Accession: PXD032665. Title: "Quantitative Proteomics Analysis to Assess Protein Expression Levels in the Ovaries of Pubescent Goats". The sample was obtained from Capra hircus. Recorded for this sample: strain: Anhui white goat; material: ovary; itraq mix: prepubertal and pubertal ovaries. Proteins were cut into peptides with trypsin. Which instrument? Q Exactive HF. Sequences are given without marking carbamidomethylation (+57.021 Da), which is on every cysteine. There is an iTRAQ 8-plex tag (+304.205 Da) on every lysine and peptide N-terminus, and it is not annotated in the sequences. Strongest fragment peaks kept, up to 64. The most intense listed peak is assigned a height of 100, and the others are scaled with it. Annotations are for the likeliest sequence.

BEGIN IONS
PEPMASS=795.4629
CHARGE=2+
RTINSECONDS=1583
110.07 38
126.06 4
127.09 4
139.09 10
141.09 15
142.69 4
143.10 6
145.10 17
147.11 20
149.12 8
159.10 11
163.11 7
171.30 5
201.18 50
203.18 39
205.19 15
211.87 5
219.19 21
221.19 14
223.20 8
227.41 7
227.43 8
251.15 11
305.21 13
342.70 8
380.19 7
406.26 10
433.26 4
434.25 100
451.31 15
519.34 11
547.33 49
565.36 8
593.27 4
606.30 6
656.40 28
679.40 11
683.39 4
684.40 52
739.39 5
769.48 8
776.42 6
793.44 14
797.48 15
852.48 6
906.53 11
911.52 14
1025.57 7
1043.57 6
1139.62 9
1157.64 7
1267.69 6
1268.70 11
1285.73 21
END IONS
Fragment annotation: 451.31 is y1, 565.36 is y2, 679.40 is y3, 793.44 is y4, 906.53 is y5, 434.25 is b1, 547.33 is b2, 684.40 is b3, 797.48 is b4, 911.52 is b5, 1025.57 is b6, 1139.62 is b7, 776.42 is y4-NH3, 406.26 is a1, 519.34 is a2, 656.40 is a3, 769.48 is a4, 251.15 is internal LH, 110.07 is imm H, 305.21 is whole tag
Interpretation: ELHLNNNK
Reliability: firm
Modified residues: only the fixed ones
Explained intensity: 53%
Bond coverage: 7 of 7
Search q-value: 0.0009
Measured neutral mass: 1588.911 Da